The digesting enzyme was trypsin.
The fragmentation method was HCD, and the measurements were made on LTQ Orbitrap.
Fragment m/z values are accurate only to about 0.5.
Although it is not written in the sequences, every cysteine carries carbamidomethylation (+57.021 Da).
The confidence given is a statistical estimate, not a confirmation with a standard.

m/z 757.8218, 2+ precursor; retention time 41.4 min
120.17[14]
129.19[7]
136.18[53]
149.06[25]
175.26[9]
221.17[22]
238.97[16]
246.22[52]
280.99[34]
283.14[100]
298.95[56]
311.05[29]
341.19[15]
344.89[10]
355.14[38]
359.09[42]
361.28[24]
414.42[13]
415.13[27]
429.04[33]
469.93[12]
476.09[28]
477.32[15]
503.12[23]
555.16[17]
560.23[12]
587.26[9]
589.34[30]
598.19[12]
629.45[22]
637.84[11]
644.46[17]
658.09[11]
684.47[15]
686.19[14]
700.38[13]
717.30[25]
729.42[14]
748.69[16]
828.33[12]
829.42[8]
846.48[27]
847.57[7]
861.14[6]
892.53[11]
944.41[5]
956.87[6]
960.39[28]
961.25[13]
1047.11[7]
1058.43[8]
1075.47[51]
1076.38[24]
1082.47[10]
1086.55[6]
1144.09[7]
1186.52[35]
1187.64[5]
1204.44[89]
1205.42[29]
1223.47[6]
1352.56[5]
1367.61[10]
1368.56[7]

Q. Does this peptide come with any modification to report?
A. No, none.

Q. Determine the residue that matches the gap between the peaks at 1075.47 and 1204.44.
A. Taking the difference yields 128.97, in agreement with glutamate (E), residue mass 129.04.

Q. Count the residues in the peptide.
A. Residue count: 12.

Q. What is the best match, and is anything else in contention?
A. FYEDNEQIDDAR
Confidence in the match: confident
Alternative assignments: n/a

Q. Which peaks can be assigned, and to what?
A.
a2 283.14
y10 1204.44
imm. Y 136.18
y2 246.22
y9 1075.47
y6++ 359.09
y5 589.34
b2 311.05
y10 13C 1205.42
y8 960.39
y4 476.09
y7 846.48
y6 717.30
y9 13C 1076.38
y3 361.28
b4 555.16
precursor-H2O++ 748.69
y11++ 684.47
y8 13C 961.25
y6-NH3 700.38
y7-H2O 828.33
y11 1367.61
y1 175.26
y9-NH3 1058.43
y7 13C 847.57
y11 13C 1368.56

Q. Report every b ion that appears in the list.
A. b2 and b4.

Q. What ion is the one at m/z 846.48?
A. The annotation at m/z 846.48 is y7, which stands for the last 7 residues (EQIDDAR), charge 1+.